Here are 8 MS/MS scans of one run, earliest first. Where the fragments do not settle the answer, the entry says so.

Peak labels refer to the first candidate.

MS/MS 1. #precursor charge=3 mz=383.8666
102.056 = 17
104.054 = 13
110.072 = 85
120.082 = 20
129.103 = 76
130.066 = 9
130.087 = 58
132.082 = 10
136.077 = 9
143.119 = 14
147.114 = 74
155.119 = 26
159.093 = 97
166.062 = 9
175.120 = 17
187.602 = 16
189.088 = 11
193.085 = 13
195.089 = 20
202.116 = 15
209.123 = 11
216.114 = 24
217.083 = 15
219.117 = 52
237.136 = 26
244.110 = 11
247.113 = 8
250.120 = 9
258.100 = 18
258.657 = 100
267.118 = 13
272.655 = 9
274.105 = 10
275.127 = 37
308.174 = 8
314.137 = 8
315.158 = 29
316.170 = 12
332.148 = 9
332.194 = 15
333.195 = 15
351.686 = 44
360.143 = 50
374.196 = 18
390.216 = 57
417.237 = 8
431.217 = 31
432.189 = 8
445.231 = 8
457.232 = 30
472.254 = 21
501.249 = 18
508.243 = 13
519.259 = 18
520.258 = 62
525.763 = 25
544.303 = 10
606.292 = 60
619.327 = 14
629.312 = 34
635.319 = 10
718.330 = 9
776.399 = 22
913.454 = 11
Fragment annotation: 147.114 = y1 +K; 333.195 = y2 +W; 390.216 = y3 +G; 519.259 = y4 +E; 606.292 = y5 +S; 776.399 = y7 +GL; 913.454 = y8 +H; 457.232 = y8 2+; 525.763 = y9 2+ +H; 237.136 = b2 +VH; 374.196 = b3 +H; 187.602 = b3 2+; 431.217 = b4 +G; 216.114 = b4 2+; 544.303 = b5 +L; 272.655 = b5 2+; 316.170 = b6 2+ +S; 129.103 = y1-H2O; 130.087 = y1-NH3; 501.249 = y4-H2O; 189.088 = int(SE-CO); 195.089 = int(HG); 217.083 = int(SE); 244.110 = int(GW); 274.105 = int(SEG); 275.127 = int(HH); 308.174 = int(HGL); 332.148 = int(HHG); 445.231 = int(HHGL); 102.056 = immonium E; 110.072 = immonium H; 159.093 = immonium W
Possible peptides:
- VHHGLSEGWK	near certain, 99%
Modifications: none; Calculated mass: 1148.5727 Da; Bond coverage: 9 of 9; Order not shown by the fragments: none

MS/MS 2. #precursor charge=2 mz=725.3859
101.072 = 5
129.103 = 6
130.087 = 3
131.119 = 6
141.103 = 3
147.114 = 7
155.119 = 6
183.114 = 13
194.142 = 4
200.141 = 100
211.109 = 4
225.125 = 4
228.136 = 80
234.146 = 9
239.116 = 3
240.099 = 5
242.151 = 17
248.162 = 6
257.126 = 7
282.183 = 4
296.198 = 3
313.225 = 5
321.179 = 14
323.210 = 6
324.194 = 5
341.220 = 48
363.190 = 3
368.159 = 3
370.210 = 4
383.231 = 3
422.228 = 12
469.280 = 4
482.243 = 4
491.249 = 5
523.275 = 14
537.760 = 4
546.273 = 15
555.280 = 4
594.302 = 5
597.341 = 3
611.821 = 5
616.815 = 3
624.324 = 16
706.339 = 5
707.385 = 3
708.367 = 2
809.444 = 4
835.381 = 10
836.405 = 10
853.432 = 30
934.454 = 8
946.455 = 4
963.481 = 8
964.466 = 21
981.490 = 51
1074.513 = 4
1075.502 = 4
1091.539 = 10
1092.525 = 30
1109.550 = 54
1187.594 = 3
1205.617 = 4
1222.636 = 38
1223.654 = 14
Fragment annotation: 147.114 = y1 +K; 234.146 = y2 +S; 321.179 = y3 +S; 422.228 = y4 +T; 523.275 = y5 +T; 624.324 = y6 +T; 363.190 = y7 2+ +T; 853.432 = y8 +Q; 981.490 = y9 +Q; 491.249 = y9 2+; 1109.550 = y10 +Q; 555.280 = y10 2+; 1222.636 = y11 +L; 611.821 = y11 2+; 228.136 = b2 +NL; 341.220 = b3 +L; 469.280 = b4 +Q; 597.341 = b5 +Q; 129.103 = y1-H2O; 130.087 = y1-NH3; 836.405 = y8-NH3; 963.481 = y9-H2O; 964.466 = y9-NH3; 482.243 = y9-H2O 2+; 1091.539 = y10-H2O; 1092.525 = y10-NH3; 546.273 = y10-H2O 2+; 1205.617 = y11-NH3; 211.109 = b2-NH3; 323.210 = b3-H2O; 324.194 = b3-NH3; 707.385 = b6-H2O; 708.367 = b6-NH3; 200.141 = a2; 313.225 = a3; 242.151 = int(LQ); 257.126 = int(QQ); 370.210 = int(LQQ); 101.072 = immonium Q
Possible peptides:
- NLLQQQTTTTSSK	near certain, 99%
Modifications: none; Calculated mass: 1448.7471 Da; Bond coverage: 11 of 12; Order not shown by the fragments: N1-L2

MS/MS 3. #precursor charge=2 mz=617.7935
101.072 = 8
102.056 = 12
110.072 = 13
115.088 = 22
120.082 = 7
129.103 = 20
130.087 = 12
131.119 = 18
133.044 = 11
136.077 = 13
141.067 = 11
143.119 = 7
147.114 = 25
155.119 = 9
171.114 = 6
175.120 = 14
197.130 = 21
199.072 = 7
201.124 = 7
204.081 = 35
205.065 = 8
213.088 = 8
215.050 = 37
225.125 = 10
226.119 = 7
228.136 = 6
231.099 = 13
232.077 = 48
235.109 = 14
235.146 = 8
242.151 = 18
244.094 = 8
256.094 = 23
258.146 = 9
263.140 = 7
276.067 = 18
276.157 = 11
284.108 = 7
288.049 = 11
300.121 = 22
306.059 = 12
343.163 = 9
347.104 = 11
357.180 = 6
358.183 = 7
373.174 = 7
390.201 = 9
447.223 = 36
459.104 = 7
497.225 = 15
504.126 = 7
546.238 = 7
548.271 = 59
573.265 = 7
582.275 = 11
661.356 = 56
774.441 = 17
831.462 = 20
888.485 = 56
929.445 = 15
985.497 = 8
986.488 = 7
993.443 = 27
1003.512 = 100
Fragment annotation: 147.114 = y1 +K; 276.157 = y2 +E; 390.201 = y3 +N; 447.223 = y4 +G; 548.271 = y5 +T; 661.356 = y6 +L; 774.441 = y7 +L; 831.462 = y8 +G; 888.485 = y9 +G; 1003.512 = y10 +D; 582.275 = y11 2+ +C(cam); 232.077 = b2 +AC(cam); 347.104 = b3 +D; 129.103 = y1-H2O; 130.087 = y1-NH3; 258.146 = y2-H2O; 373.174 = y3-NH3; 985.497 = y10-H2O; 986.488 = y10-NH3; 573.265 = y11-H2O 2+; 204.081 = a2; 143.119 = int(GL-CO); 171.114 = int(GL); 228.136 = int(GGL); 244.094 = int(NE); 276.067 = int(C(cam)D); 343.163 = int(DGGL); 102.056 = immonium E; 133.044 = immonium C(cam)
Possible peptides:
- AC(cam)DGGLLTGNEK	near certain, 99%
Modifications: carbamidomethylation on C2; Calculated mass: 1233.5660 Da; Bond coverage: 11 of 11; Order not shown by the fragments: none

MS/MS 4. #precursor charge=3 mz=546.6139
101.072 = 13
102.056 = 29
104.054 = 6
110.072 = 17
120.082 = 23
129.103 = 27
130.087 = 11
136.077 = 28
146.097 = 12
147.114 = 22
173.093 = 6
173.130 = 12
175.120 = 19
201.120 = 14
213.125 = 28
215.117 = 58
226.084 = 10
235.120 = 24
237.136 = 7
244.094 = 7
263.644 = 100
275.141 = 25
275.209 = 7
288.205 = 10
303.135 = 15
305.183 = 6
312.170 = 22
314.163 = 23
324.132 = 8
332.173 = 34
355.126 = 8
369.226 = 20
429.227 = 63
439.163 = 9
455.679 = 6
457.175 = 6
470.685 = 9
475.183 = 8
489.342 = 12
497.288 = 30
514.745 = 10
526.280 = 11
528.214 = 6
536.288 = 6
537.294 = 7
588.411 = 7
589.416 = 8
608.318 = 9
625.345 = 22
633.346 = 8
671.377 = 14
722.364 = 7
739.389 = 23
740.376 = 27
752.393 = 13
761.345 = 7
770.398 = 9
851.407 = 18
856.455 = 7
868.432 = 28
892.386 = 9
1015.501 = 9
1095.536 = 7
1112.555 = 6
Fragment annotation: 213.125 = y2 +PP; 369.226 = y3 +R; 497.288 = y4 +Q; 625.345 = y5 +Q; 740.376 = y6 +N(deam); 868.432 = y7 +Q; 1015.501 = y8 +F; 1112.555 = y9 +P; 235.120 = b2 +HP; 332.173 = b3 +P; 429.227 = b4 +P; 215.117 = b4 2+; 526.280 = b5 +P; 263.644 = b5 2+; 312.170 = b6 2+ +P; 770.398 = b7 +F; 608.318 = y5-NH3; 851.407 = y7-NH3; 1095.536 = y9-NH3; 314.163 = b3-H2O; 752.393 = b7-H2O; 244.094 = int(QN(deam)); 536.288 = int(PPPPF); 633.346 = int(PPPPPF); 101.072 = immonium Q; 110.072 = immonium H; 120.082 = immonium F
Possible peptides:
- HPPPPPFQN(deam)QQRPP	toss-up, 50%
- HPPPPPFQ(deam)NQQRPP	toss-up, 45%

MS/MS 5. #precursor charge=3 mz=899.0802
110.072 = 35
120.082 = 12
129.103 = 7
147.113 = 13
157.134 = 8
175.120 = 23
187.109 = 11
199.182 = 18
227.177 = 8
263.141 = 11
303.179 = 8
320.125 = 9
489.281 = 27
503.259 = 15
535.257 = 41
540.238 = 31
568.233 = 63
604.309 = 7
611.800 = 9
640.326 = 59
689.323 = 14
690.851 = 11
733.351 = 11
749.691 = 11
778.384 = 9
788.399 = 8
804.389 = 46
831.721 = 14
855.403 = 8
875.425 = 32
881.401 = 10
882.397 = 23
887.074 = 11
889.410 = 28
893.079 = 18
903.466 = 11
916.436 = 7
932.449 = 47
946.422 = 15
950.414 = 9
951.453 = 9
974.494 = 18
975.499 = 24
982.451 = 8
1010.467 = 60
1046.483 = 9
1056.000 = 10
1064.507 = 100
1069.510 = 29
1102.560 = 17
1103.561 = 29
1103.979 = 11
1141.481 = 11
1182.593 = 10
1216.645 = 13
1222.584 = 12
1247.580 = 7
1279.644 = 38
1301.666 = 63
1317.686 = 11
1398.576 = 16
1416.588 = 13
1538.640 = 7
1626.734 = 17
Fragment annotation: 175.120 = y1 +R; 489.281 = y4 +SQV; 604.309 = y5 +D; 733.351 = y6 +E; 804.389 = y7 +A; 932.449 = y8 +Q; 1069.510 = y9 +H; 535.257 = y9 2+; 1182.593 = y10 +L; 1279.644 = y11 +P; 640.326 = y11 2+; 690.851 = y12 2+ +T; 951.453 = y17 2+; 1064.507 = y19 2+ +PE; 855.403 = y25 3+; 568.233 = b7; 1141.481 = b12; 1416.588 = b15 +SST; 1626.734 = b17 +PL; 882.397 = b18 2+ +H; 946.422 = b19 2+ +Q; 1103.979 = b22 2+ +AED; 1056.000 = y19-NH3 2+; 1398.576 = b15-H2O; 540.238 = a7; 893.079 = prec-H2O 3+; 110.072 = immonium H; 120.082 = immonium F
Possible peptides:
- MGAGGGHPEAFESSTPLHQAEDSQVR	near certain, 99%
Modifications: none; Calculated mass: 2694.2092 Da; Bond coverage: 14 of 25; Order not shown by the fragments: G2-H7, P8-E9, A10-E12, S23-V25

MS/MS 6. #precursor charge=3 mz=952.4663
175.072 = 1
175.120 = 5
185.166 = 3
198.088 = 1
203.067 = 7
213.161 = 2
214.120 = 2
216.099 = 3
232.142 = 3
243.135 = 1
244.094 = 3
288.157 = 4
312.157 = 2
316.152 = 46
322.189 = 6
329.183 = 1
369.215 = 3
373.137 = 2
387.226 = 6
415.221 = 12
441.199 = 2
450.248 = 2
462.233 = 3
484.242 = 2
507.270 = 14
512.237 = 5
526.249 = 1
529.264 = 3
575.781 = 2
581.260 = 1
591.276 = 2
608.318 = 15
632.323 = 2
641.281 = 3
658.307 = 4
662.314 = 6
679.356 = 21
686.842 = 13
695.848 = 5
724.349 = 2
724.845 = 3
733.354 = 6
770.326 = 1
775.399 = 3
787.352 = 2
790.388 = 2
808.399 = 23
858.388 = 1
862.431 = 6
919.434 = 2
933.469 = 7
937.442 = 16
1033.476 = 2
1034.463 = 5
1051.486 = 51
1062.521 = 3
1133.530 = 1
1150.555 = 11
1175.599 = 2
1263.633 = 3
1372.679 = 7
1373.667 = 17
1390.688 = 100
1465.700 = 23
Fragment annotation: 175.120 = y1 +R; 322.189 = y2 +F; 450.248 = y3 +Q; 507.270 = y4 +G; 608.318 = y5 +T; 679.356 = y6 +A; 808.399 = y7 +E; 937.442 = y8 +E; 1051.486 = y9 +N; 526.249 = y9 2+; 1150.555 = y10 +V; 575.781 = y10 2+; 1263.633 = y11 +L; 632.323 = y11 2+; 1465.700 = y13 +SD; 733.354 = y13 2+; 790.388 = y7-H2O; 919.434 = y8-H2O; 1033.476 = y9-H2O; 1034.463 = y9-NH3; 1133.530 = y10-NH3; 724.349 = y13-H2O 2+; 724.845 = y13-NH3 2+; 203.067 = a2; 185.166 = int(VI-CO); 213.161 = int(VI); 214.120 = int(VN); 216.099 = int(NE-CO); 244.094 = int(NE); 316.152 = int(SDL); 373.137 = int(NEE); 415.221 = int(SDLV)
Possible peptides:
- N(deam)DTGFYTLHVIKSDLVNEEATGQFR	very likely, 85%
Modifications: deamidation on N1; Calculated mass: 2854.3774 Da; Bond coverage: 12 of 24; Order not shown by the fragments: N1-K12, S13-D14

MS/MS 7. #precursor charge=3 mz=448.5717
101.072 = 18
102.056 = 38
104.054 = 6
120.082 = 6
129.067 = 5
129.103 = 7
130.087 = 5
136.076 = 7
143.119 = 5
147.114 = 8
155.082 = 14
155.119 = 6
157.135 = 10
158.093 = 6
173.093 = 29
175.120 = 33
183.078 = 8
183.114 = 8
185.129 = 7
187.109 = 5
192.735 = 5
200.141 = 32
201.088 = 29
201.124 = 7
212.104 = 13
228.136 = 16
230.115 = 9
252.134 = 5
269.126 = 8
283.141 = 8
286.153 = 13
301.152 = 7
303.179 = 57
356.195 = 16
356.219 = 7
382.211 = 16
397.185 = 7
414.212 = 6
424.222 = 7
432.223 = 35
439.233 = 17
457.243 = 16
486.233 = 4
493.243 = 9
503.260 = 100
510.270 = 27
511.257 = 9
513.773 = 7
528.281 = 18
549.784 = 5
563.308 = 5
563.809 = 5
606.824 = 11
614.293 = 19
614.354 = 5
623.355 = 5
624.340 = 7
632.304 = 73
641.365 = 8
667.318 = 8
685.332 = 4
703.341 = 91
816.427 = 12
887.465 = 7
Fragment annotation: 175.120 = y1 +R; 303.179 = y2 +Q; 432.223 = y3 +E; 503.260 = y4 +A; 252.134 = y4 2+; 632.304 = y5 +E; 703.341 = y6 +A; 816.427 = y7 +I; 887.465 = y8 +A; 228.136 = b2 +NL; 356.195 = b3 +Q; 457.243 = b4 +T; 528.281 = b5 +A; 641.365 = b6 +I; 158.093 = y1-NH3; 286.153 = y2-NH3; 414.212 = y3-H2O; 486.233 = y4-NH3; 614.293 = y5-H2O; 685.332 = y6-H2O; 549.784 = y10-H2O 2+; 606.824 = y11-NH3 2+; 439.233 = b4-H2O; 510.270 = b5-H2O; 511.257 = b5-NH3; 623.355 = b6-H2O; 624.340 = b6-NH3; 200.141 = a2; 155.082 = int(TA-H2O); 157.135 = int(AI-CO); 173.093 = int(TA); 183.078 = int(AE-H2O); 185.129 = int(AI); 201.088 = int(AE); 212.104 = int(QT-H2O); 230.115 = int(QT); 283.141 = int(QTA-H2O); 301.152 = int(QTA); 101.072 = immonium Q; 102.056 = immonium E
Possible peptides:
- NLQTAIAEAEQR	near certain, 99%
Modifications: none; Calculated mass: 1342.6841 Da; Bond coverage: 10 of 11; Order not shown by the fragments: N1-L2

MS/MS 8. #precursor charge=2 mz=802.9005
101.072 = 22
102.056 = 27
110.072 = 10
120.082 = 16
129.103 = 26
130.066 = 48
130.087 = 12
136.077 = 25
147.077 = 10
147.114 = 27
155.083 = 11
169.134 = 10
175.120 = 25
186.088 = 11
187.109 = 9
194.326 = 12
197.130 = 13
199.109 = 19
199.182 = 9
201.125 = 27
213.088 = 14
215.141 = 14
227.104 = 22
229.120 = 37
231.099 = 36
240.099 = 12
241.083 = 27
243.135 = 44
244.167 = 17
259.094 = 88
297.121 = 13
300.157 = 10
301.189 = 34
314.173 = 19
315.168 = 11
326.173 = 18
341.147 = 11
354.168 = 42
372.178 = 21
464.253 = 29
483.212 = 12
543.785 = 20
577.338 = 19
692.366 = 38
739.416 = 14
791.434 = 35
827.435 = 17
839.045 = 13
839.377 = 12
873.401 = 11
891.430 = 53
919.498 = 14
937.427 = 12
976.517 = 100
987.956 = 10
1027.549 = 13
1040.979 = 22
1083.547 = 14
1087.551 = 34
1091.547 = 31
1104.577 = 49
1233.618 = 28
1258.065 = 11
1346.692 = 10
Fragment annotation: 147.114 = y1 +K; 244.167 = y2 +P; 301.189 = y3 +G; 464.253 = y4 +Y; 577.338 = y5 +I; 692.366 = y6 +D; 791.434 = y7 +V; 919.498 = y8 +Q; 976.517 = y9 +G; 1104.577 = y10 +Q; 1233.618 = y11 +E; 1346.692 = y12 +L; 259.094 = b2 +EE; 372.178 = b3 +L; 129.103 = y1-H2O; 130.087 = y1-NH3; 1087.551 = y10-NH3; 543.785 = y10-H2O 2+; 241.083 = b2-H2O; 354.168 = b3-H2O; 483.212 = b4-H2O; 102.056 = a1; 231.099 = a2; 155.083 = int(GP); 186.088 = int(QG); 201.125 = int(DI-CO); 215.141 = int(EL-CO); 229.120 = int(DI); 243.135 = int(EL); 101.072 = immonium Q; 136.077 = immonium Y
Possible peptides:
- EELEQGQVDIYGPK	near certain, 99%
Modifications: none; Calculated mass: 1603.7730 Da; Bond coverage: 12 of 13; Order not shown by the fragments: none

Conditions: Organism(s): Homo sapiens. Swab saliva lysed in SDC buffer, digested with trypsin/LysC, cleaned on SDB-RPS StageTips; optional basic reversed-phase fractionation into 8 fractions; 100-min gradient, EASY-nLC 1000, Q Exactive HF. Recorded for this sample: material: saliva; clinical group: healthy; fraction: 1. Which fragmentation method? HCD.